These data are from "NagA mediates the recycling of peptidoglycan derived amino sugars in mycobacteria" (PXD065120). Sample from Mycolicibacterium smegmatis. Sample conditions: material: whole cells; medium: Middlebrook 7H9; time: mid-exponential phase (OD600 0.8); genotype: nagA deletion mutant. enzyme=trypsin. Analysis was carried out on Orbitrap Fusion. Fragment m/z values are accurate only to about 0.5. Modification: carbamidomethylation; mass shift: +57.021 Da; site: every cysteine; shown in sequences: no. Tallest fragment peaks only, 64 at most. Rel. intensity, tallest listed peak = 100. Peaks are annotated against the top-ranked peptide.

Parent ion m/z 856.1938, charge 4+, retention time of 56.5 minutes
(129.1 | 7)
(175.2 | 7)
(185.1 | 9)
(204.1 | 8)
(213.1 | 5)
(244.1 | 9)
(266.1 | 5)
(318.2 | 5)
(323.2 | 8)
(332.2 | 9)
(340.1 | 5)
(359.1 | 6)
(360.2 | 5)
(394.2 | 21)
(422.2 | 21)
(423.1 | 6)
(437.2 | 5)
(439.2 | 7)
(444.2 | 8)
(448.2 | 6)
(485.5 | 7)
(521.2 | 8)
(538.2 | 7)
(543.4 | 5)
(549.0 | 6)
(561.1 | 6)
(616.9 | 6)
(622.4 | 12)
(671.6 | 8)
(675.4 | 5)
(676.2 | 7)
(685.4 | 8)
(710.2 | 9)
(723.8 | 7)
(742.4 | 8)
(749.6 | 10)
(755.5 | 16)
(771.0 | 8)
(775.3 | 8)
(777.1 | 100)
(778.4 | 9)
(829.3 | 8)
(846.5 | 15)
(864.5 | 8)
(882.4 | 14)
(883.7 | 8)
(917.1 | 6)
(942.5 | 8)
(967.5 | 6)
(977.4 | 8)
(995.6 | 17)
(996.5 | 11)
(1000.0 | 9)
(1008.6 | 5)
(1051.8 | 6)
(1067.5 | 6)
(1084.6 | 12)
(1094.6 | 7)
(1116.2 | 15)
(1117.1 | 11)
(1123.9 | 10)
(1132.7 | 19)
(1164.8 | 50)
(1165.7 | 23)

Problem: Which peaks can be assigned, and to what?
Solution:
m/z 204.1: y2
m/z 332.2: y3
m/z 775.3: y7
m/z 846.5: y8
m/z 549.0: y10^2
m/z 1067.5: y20^2
m/z 1116.2: y21^2
m/z 1164.8: y22^2
m/z 777.1: y22^3
m/z 340.1: b4
m/z 439.2: b5
m/z 538.2: b6
m/z 882.4: b10
m/z 995.6: b11
m/z 1094.6: b12
m/z 129.1: y1-H2O
m/z 942.5: y9-NH3
m/z 266.1: b3-NH3
m/z 323.2: b4-NH3
m/z 422.2: b5-NH3
m/z 521.2: b6-NH3
m/z 864.5: b10-H2O
m/z 977.4: b11-H2O
m/z 749.6: b17-H2O^2
m/z 967.5: a11
m/z 622.4: y11^2 or b7-NH3
m/z 423.1: b5-NH3 M+1
m/z 996.5: b11 M+1

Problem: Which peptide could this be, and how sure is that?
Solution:
1) QGPGVVTAGDIVPPAGVTVHNPDM(ox)HIATLNDKGK - 0.99

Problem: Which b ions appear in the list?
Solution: b4, b5, b6, b10, b11 and b12.

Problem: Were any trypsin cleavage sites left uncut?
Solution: Total missed: 1 (after K32).